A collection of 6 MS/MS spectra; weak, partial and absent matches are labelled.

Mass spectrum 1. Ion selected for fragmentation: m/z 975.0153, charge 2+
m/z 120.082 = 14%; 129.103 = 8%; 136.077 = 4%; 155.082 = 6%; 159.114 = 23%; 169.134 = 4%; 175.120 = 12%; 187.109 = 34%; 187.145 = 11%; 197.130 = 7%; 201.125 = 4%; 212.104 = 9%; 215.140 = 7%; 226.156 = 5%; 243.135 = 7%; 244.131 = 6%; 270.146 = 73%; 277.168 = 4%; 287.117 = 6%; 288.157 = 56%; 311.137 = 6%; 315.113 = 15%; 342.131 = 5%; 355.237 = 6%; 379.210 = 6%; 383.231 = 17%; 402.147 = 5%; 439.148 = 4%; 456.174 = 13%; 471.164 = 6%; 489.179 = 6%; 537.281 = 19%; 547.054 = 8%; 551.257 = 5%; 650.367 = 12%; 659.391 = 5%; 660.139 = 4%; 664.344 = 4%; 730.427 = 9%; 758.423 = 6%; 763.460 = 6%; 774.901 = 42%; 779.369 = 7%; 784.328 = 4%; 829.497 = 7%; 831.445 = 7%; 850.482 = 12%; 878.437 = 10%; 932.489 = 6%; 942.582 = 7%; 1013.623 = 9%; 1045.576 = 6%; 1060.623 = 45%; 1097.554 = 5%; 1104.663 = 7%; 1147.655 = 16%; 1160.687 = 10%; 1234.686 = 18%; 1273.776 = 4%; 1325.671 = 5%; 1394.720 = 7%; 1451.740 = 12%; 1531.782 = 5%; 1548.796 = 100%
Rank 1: SVTLPGC(cam)SSPLSLLGTGFR [0.99]
Peak annotations:
m/z 120.082 = 14% <imm F>; 129.103 = 8% <?>; 136.077 = 4% <?>; 155.082 = 6% <internal PG>; 159.114 = 23% <a2>; 169.134 = 4% <?>; 175.120 = 12% <y1>; 187.109 = 34% <b2>; 187.145 = 11% <internal TL-CO>; 197.130 = 7% <internal TL-H2O>; 201.125 = 4% <internal VT>; 212.104 = 9% <?>; 215.140 = 7% <internal TL>; 226.156 = 5% <?>; 243.135 = 7% <?>; 244.131 = 6% <?>; 270.146 = 73% <b3-H2O>; 277.168 = 4% <?>; 287.117 = 6% <?>; 288.157 = 56% <b3>; 311.137 = 6% <?>; 315.113 = 15% <internal PGC(cam)>; 342.131 = 5% <?>; 355.237 = 6% <?>; 379.210 = 6% <y3>; 383.231 = 17% <b4-H2O>; 402.147 = 5% <internal PGC(cam)S>; 439.148 = 4% <?>; 456.174 = 13% <?>; 471.164 = 6% <?>; 489.179 = 6% <internal PGC(cam)SS>; 537.281 = 19% <y5>; 547.054 = 8% <?>; 551.257 = 5% <?>; 650.367 = 12% <y6>; 659.391 = 5% <?>; 660.139 = 4% <?>; 664.344 = 4% <?>; 730.427 = 9% <?>; 758.423 = 6% <?>; 763.460 = 6% <?>; 774.901 = 42% <y15 2+>; 779.369 = 7% <?>; 784.328 = 4% <?>; 829.497 = 7% <?>; 831.445 = 7% <y16 2+>; 850.482 = 12% <y8>; 878.437 = 10% <?>; 932.489 = 6% <?>; 942.582 = 7% <?>; 1013.623 = 9% <?>; 1045.576 = 6% <?>; 1060.623 = 45% <y10>; 1097.554 = 5% <?>; 1104.663 = 7% <?>; 1147.655 = 16% <y11>; 1160.687 = 10% <?>; 1234.686 = 18% <y12>; 1273.776 = 4% <?>; 1325.671 = 5% <?>; 1394.720 = 7% <y13>; 1451.740 = 12% <y14>; 1531.782 = 5% <?>; 1548.796 = 100% <y15>

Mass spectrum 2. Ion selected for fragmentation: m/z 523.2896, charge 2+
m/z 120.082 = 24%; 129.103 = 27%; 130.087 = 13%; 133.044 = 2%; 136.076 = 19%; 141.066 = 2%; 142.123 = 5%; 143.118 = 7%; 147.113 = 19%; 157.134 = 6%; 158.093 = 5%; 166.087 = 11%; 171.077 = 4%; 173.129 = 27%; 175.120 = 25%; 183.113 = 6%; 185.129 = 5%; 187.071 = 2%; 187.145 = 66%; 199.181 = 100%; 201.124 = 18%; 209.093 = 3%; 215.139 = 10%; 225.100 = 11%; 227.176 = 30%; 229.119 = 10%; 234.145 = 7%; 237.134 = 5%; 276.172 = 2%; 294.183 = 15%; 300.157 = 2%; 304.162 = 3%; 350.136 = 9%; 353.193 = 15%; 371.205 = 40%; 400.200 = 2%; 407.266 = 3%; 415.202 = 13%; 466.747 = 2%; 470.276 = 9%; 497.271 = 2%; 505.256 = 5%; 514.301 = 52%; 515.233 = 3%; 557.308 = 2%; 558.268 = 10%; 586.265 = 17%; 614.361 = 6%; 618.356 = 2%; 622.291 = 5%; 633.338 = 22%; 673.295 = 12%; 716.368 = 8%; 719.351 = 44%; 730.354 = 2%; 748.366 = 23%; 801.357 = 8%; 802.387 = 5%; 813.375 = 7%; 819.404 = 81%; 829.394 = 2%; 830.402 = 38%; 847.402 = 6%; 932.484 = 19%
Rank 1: LLADYVHSK [0.99]
Peak annotations:
m/z 120.082 = 24% <?>; 129.103 = 27% <y1-H2O>; 130.087 = 13% <y1-NH3>; 133.044 = 2% <?>; 136.076 = 19% <imm Y>; 141.066 = 2% <?>; 142.123 = 5% <?>; 143.118 = 7% <?>; 147.113 = 19% <y1>; 157.134 = 6% <internal LA-CO>; 158.093 = 5% <?>; 166.087 = 11% <?>; 171.077 = 4% <?>; 173.129 = 27% <?>; 175.120 = 25% <?>; 183.113 = 6% <?>; 185.129 = 5% <internal LA>; 187.071 = 2% <internal AD>; 187.145 = 66% <?>; 199.181 = 100% <a2>; 201.124 = 18% <?>; 209.093 = 3% <?>; 215.139 = 10% <?>; 225.100 = 11% <internal HS>; 227.176 = 30% <b2>; 229.119 = 10% <?>; 234.145 = 7% <y2>; 237.134 = 5% <internal VH>; 276.172 = 2% <?>; 294.183 = 15% <?>; 300.157 = 2% <internal LAD>; 304.162 = 3% <?>; 350.136 = 9% <internal ADY>; 353.193 = 15% <y3-H2O>; 371.205 = 40% <y3>; 400.200 = 2% <internal YVH>; 407.266 = 3% <?>; 415.202 = 13% <?>; 466.747 = 2% <y8 2+>; 470.276 = 9% <y4>; 497.271 = 2% <?>; 505.256 = 5% <?>; 514.301 = 52% <?>; 515.233 = 3% <?>; 557.308 = 2% <?>; 558.268 = 10% <?>; 586.265 = 17% <?>; 614.361 = 6% <?>; 618.356 = 2% <?>; 622.291 = 5% <?>; 633.338 = 22% <y5>; 673.295 = 12% <?>; 716.368 = 8% <?>; 719.351 = 44% <?>; 730.354 = 2% <y6-H2O>; 748.366 = 23% <y6>; 801.357 = 8% <?>; 802.387 = 5% <?>; 813.375 = 7% <?>; 819.404 = 81% <y7>; 829.394 = 2% <?>; 830.402 = 38% <?>; 847.402 = 6% <?>; 932.484 = 19% <y8>

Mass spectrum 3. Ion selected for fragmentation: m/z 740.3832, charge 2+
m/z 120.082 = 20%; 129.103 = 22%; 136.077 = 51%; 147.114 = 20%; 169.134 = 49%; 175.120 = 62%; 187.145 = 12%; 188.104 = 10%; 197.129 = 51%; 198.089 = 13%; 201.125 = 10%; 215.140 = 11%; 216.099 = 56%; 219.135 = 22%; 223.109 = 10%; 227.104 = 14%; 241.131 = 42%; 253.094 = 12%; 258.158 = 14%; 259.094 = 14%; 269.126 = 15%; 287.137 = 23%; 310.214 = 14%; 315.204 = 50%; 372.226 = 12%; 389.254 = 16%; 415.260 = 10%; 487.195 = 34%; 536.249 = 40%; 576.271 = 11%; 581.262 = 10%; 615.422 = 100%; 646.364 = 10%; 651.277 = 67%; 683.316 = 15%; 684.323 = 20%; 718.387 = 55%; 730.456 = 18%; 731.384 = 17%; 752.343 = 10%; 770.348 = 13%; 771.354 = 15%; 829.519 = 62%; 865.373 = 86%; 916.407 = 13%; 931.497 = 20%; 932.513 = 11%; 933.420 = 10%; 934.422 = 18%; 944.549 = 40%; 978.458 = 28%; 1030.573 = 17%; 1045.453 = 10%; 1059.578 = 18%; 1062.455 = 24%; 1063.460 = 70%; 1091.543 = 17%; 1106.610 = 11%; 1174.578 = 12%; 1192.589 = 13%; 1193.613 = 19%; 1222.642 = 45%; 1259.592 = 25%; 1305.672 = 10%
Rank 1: NTAYVDAVMTVPAK [0.99]
Peak annotations:
m/z 120.082 = 20% <?>; 129.103 = 22% <y1-H2O>; 136.077 = 51% <imm Y>; 147.114 = 20% <y1>; 169.134 = 49% <?>; 175.120 = 62% <?>; 187.145 = 12% <?>; 188.104 = 10% <a2>; 197.129 = 51% <?>; 198.089 = 13% <b2-H2O>; 201.125 = 10% <y2-NH3>; 215.140 = 11% <?>; 216.099 = 56% <b2>; 219.135 = 22% <?>; 223.109 = 10% <?>; 227.104 = 14% <?>; 241.131 = 42% <?>; 253.094 = 12% <?>; 258.158 = 14% <?>; 259.094 = 14% <?>; 269.126 = 15% <b3-H2O>; 287.137 = 23% <b3>; 310.214 = 14% <?>; 315.204 = 50% <y3>; 372.226 = 12% <?>; 389.254 = 16% <?>; 415.260 = 10% <?>; 487.195 = 34% <?>; 536.249 = 40% <?>; 576.271 = 11% <?>; 581.262 = 10% <?>; 615.422 = 100% <?>; 646.364 = 10% <y6>; 651.277 = 67% <?>; 683.316 = 15% <?>; 684.323 = 20% <?>; 718.387 = 55% <?>; 730.456 = 18% <?>; 731.384 = 17% <p-H2O 2+>; 752.343 = 10% <?>; 770.348 = 13% <?>; 771.354 = 15% <?>; 829.519 = 62% <?>; 865.373 = 86% <?>; 916.407 = 13% <?>; 931.497 = 20% <y9>; 932.513 = 11% <?>; 933.420 = 10% <?>; 934.422 = 18% <?>; 944.549 = 40% <?>; 978.458 = 28% <?>; 1030.573 = 17% <y10>; 1045.453 = 10% <?>; 1059.578 = 18% <?>; 1062.455 = 24% <?>; 1063.460 = 70% <?>; 1091.543 = 17% <?>; 1106.610 = 11% <?>; 1174.578 = 12% <?>; 1192.589 = 13% <?>; 1193.613 = 19% <?>; 1222.642 = 45% <?>; 1259.592 = 25% <?>; 1305.672 = 10% <?>

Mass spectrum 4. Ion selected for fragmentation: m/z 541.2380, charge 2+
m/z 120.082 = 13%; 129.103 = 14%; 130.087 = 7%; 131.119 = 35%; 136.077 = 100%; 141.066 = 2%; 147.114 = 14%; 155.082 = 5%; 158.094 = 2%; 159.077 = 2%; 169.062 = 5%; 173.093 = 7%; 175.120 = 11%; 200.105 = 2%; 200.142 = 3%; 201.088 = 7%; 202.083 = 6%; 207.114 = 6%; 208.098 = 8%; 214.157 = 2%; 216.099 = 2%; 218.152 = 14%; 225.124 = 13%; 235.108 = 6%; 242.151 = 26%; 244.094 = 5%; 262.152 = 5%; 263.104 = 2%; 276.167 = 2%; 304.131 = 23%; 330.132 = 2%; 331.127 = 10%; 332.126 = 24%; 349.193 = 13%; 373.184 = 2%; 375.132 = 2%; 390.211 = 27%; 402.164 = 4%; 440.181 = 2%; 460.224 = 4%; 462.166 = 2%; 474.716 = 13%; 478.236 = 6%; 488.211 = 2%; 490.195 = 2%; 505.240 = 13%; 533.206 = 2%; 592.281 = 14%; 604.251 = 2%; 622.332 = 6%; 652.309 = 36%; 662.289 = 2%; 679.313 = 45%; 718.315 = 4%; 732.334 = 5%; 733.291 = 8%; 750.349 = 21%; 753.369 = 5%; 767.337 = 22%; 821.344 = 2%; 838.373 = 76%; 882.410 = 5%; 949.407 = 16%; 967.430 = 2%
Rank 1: (pyro)-QGYASNEMAK [0.99]
Peak annotations:
m/z 120.082 = 13% <?>; 129.103 = 14% <y1-H2O>; 130.087 = 7% <y1-NH3>; 131.119 = 35% <?>; 136.077 = 100% <imm Y>; 141.066 = 2% <a2>; 147.114 = 14% <y1>; 155.082 = 5% <?>; 158.094 = 2% <?>; 159.077 = 2% <internal AS>; 169.062 = 5% <b2>; 173.093 = 7% <?>; 175.120 = 11% <?>; 200.105 = 2% <?>; 200.142 = 3% <y2-H2O>; 201.088 = 7% <?>; 202.083 = 6% <internal SN>; 207.114 = 6% <internal YA-CO>; 208.098 = 8% <?>; 214.157 = 2% <?>; 216.099 = 2% <internal NE-CO>; 218.152 = 14% <y2>; 225.124 = 13% <?>; 235.108 = 6% <internal YA>; 242.151 = 26% <?>; 244.094 = 5% <internal NE>; 262.152 = 5% <?>; 263.104 = 2% <?>; 276.167 = 2% <?>; 304.131 = 23% <a3>; 330.132 = 2% <?>; 331.127 = 10% <internal SNE>; 332.126 = 24% <b3>; 349.193 = 13% <y3>; 373.184 = 2% <?>; 375.132 = 2% <?>; 390.211 = 27% <?>; 402.164 = 4% <internal ASNE>; 440.181 = 2% <?>; 460.224 = 4% <y4-H2O>; 462.166 = 2% <internal SNEM>; 474.716 = 13% <?>; 478.236 = 6% <y4>; 488.211 = 2% <?>; 490.195 = 2% <b5>; 505.240 = 13% <?>; 533.206 = 2% <?>; 592.281 = 14% <y5>; 604.251 = 2% <?>; 622.332 = 6% <?>; 652.309 = 36% <?>; 662.289 = 2% <y6-NH3>; 679.313 = 45% <y6>; 718.315 = 4% <?>; 732.334 = 5% <y7-H2O>; 733.291 = 8% <b7>; 750.349 = 21% <y7>; 753.369 = 5% <?>; 767.337 = 22% <?>; 821.344 = 2% <?>; 838.373 = 76% <?>; 882.410 = 5% <?>; 949.407 = 16% <?>; 967.430 = 2% <?>

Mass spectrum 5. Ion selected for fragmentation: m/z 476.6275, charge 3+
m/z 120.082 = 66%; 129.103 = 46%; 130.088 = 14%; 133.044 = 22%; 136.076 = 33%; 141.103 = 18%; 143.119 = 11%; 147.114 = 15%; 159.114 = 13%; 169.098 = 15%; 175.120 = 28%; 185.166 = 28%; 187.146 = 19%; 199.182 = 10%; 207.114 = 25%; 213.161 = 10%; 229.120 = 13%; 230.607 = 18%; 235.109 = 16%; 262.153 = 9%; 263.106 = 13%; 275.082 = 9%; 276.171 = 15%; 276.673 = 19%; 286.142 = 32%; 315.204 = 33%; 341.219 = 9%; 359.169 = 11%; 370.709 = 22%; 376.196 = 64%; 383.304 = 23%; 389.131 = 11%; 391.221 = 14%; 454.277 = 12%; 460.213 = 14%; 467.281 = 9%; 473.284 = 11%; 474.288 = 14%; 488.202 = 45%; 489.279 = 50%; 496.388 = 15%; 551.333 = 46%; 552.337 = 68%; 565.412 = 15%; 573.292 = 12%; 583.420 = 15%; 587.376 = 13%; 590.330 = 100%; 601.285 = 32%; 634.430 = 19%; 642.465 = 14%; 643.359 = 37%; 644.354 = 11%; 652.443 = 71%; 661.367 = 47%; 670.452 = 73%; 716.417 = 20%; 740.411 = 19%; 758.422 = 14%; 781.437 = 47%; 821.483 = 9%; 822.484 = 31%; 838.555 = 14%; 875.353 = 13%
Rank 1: unknown

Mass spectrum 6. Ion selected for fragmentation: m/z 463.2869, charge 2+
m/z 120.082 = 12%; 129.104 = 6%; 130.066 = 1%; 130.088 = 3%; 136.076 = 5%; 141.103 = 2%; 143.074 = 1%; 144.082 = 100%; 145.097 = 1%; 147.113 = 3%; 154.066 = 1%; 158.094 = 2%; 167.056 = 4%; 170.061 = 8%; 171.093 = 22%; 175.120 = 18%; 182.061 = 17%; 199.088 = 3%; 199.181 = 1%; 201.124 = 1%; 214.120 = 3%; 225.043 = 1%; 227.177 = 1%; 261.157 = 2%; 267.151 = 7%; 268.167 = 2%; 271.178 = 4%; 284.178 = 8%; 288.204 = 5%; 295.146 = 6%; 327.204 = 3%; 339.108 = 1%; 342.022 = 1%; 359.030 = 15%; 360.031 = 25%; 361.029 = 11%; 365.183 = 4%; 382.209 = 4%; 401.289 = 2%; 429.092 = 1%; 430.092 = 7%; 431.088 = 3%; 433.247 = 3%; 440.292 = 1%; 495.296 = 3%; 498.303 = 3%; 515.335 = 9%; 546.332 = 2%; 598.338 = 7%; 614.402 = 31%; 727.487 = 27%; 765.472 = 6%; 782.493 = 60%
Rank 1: unidentified

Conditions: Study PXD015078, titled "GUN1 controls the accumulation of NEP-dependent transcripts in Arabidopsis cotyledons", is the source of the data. The analysed material came from Arabidopsis thaliana. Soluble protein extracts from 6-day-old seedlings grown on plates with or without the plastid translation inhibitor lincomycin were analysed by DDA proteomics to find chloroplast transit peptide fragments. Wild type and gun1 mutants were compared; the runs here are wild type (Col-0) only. Protease used: trypsin. The instrument used was Q Exactive.